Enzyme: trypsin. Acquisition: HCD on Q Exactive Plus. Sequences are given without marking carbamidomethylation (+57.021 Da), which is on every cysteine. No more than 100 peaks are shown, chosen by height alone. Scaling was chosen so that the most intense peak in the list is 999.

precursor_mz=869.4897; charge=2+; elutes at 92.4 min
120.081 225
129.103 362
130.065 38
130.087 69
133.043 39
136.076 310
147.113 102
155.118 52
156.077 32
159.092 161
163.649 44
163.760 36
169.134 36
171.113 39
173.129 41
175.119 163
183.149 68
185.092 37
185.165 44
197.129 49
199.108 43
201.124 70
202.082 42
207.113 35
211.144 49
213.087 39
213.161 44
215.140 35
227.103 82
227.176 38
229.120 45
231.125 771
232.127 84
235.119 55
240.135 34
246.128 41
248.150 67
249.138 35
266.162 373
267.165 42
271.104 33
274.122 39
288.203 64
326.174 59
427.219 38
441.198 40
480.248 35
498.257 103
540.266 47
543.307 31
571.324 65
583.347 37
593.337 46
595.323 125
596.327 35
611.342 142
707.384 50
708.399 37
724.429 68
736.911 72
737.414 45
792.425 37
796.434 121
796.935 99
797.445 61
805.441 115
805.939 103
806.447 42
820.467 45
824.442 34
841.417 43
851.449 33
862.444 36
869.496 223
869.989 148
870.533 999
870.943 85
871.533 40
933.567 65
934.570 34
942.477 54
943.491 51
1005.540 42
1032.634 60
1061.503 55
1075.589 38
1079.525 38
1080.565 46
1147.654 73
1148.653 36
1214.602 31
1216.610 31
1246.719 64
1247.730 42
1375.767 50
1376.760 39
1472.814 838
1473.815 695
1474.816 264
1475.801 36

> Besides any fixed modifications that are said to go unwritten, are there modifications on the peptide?
Modifications to report: none.

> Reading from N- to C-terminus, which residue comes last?
The residue is arginine (R).

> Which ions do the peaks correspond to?
y1 = 175.119, y2 = 288.203, y5 = 593.337, y6 = 707.384, y7 = 820.467, y10 = 1147.654, y11 = 1246.719, y12 = 1375.767, y13 = 1472.814, y13++ = 736.911, y14++ = 805.441, b2 = 266.162, y14-H2O++ = 796.434, b2-H2O = 248.150, b2-NH3 = 249.138, int. PEV = 326.174, int. PEVD = 441.198, int. PEVDV = 540.266, Imm-F = 120.081, b2 iso1 = 267.165, y13++ iso1 = 737.414, y14-H2O++ iso1 = 796.935, y14++ iso1 = 805.939, y14++ iso2 = 806.447, y10 iso1 = 1148.653, y11 iso1 = 1247.730, y12 iso1 = 1376.760, y13 iso1 = 1473.815, y13 iso2 = 1474.816

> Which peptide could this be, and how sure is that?
KHPEVDVLINFASLR, probability 0.99